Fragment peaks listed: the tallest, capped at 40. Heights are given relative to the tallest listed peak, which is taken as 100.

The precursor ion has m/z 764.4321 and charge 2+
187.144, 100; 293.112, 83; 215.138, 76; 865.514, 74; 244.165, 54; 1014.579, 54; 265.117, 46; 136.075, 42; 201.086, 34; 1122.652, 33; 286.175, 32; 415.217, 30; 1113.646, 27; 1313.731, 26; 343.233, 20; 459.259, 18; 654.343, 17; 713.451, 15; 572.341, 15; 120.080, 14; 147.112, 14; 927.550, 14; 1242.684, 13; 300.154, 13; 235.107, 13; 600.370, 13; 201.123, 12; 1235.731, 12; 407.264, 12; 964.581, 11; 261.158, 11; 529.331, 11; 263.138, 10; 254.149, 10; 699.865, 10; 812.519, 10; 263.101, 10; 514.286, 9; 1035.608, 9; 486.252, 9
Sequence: YEISAVPTFLLFK
Certainty: 90%
Molecular formula: C76H114N14O19
Theoretical neutral mass: 1526.8385 Da
Precursor mass error: +7.3 ppm
Share of listed intensity explained: 36%
Bond coverage: 6 of 12
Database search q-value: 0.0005
Protein: Glutaredoxin-3-like (LOC116308978, A0A6P8JCN5)
Neutral mass: 1526.850 Da
Fragment annotation: 120.080 (Imm-F), 136.075 (Imm-Y), 147.112 (y1), 265.117 (a2), 293.112 (b2), 407.264 (y3), 459.259 (PTFL internal), 572.341 (PTFLL internal), 865.514 (y7), 964.581 (y8), 1122.652 (y10), 1235.731 (y11)

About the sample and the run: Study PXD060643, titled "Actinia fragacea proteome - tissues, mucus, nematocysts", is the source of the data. This one is from Actinia fragacea. The sample: material: nematocysts; extract: SDT buffer protein extract, trypsin digest. The peptides come from proteins digested with trypsin. Acquired on Q Exactive HF.